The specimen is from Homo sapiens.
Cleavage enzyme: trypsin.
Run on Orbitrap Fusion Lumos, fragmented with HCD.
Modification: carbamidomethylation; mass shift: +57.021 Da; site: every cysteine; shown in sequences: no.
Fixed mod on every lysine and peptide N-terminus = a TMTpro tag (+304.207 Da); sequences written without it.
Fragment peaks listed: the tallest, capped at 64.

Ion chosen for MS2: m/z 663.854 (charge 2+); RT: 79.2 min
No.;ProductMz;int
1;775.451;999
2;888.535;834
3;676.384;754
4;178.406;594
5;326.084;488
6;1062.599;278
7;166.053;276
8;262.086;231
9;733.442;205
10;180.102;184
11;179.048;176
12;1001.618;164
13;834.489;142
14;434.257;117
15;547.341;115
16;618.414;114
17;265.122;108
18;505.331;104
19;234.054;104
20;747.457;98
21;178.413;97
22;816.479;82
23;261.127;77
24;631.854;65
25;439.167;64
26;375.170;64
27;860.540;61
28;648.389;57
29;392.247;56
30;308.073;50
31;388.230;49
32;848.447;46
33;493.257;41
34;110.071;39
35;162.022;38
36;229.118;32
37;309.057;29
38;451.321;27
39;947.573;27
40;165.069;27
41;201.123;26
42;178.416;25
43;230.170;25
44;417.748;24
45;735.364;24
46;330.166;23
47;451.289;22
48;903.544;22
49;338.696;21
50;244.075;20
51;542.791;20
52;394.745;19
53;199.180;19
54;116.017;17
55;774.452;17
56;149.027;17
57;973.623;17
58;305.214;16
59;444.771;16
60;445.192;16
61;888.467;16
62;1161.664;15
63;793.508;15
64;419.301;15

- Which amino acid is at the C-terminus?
  C, that is, cysteine.

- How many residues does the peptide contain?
  Length: 8 residues.

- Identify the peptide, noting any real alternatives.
  * ELEVLLM[Oxidation]C (99%)

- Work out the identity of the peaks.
  179.048 -> y1 | 201.123 -> int EV-28 | 229.118 -> int EV | 261.127 -> int LM[Oxidation] | 262.086 -> y2-64 | 305.214 -> tag ion | 308.073 -> y2-18 | 326.084 -> y2 | 375.170 -> y3-64 | 434.257 -> b1 | 439.167 -> y3 | 547.341 -> b2 | 631.854 -> p-64^2 | 648.389 -> a3 | 676.384 -> b3 | 747.457 -> a4 | 775.451 -> b4 | 860.540 -> a5 | 888.535 -> b5 | 973.623 -> a6 | 1001.618 -> b6

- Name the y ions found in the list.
  y1, y2 and y3.

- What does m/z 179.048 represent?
  The peak at m/z 179.048 comes from y1, that is, the last residue (C), charge 1+.

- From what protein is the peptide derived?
  Large ribosomal subunit protein eL32 (RPL32, P62910), residues 84 to 91.